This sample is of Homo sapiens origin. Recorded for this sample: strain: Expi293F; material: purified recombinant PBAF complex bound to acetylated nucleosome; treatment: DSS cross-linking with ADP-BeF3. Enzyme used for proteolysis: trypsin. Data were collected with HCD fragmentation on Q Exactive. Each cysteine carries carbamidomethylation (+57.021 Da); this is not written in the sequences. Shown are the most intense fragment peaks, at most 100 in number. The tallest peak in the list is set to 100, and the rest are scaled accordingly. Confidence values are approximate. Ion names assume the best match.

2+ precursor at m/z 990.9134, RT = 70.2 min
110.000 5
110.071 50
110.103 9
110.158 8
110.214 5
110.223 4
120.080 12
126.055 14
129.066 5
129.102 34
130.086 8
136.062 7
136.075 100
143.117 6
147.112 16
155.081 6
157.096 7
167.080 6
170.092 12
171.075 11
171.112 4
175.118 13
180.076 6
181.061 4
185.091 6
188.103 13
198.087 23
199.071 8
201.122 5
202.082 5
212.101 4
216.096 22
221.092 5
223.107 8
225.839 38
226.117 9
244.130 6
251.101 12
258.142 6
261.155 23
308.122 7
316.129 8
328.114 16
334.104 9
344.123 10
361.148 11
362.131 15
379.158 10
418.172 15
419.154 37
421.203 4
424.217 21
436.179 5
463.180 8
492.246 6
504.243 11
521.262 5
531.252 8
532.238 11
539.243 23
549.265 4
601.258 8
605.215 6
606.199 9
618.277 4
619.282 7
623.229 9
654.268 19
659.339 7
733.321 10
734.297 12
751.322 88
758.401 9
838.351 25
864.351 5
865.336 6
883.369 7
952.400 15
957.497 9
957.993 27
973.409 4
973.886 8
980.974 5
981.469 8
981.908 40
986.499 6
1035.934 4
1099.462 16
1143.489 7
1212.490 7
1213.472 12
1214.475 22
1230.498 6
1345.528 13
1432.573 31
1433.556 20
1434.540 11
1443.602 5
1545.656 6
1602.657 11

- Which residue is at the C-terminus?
  Lysine [K].

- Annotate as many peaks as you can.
  120.080: imm. F; 129.102: y1-H2O; 130.086: y1-NH3; 136.075: imm. Y; 143.117: internal-GL-CO; 147.112: y1; 157.096: internal-SP-CO; 167.080: internal-SP-H2O; 171.112: internal-GL; 185.091: internal-SP; 188.103: a2; 198.087: b2-H2O; 199.071: b2-NH3; 201.122: internal-LS; 202.082: internal-NS; 216.096: b2; 221.092: internal-YG; 223.107: internal-SY-CO; 244.130: y2-NH3; 251.101: internal-SY; 258.142: internal-GLS; 261.155: y2; 308.122: internal-SYG; 328.114: internal-PN(deam)D; 334.104: internal-SMD; 361.148: b3-H2O; 362.131: b3-NH3; 379.158: b3; 418.172: b4-H2O; 419.154: b4-NH3; 421.203: internal-SYGL; 424.217: y3; 436.179: b4; 531.252: b5-H2O; 532.238: b5-NH3; 539.243: y4; 549.265: b5; 605.215: internal-PN(deam)DYN; 618.277: b6-H2O; 654.268: y5; 733.321: y6-H2O; 734.297: y6-NH3; 751.322: y6; 838.351: y7; 864.351: b8-H2O; 865.336: b8-NH3; 883.369: y15++; 952.400: y8; 981.908: p-H2O++; 1099.462: y9; 1212.490: b11-H2O; 1213.472: b11-NH3; 1214.475: y10; 1230.498: b11; 1345.528: y11; 1432.573: y12; 1545.656: y13; 1602.657: y14

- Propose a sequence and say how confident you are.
  QSYGLSMDFNSPN(deam)DYNK
Reliability: 0.99

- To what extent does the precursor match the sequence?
  Theoretical m/z 990.9176; mass error -4.3 ppm.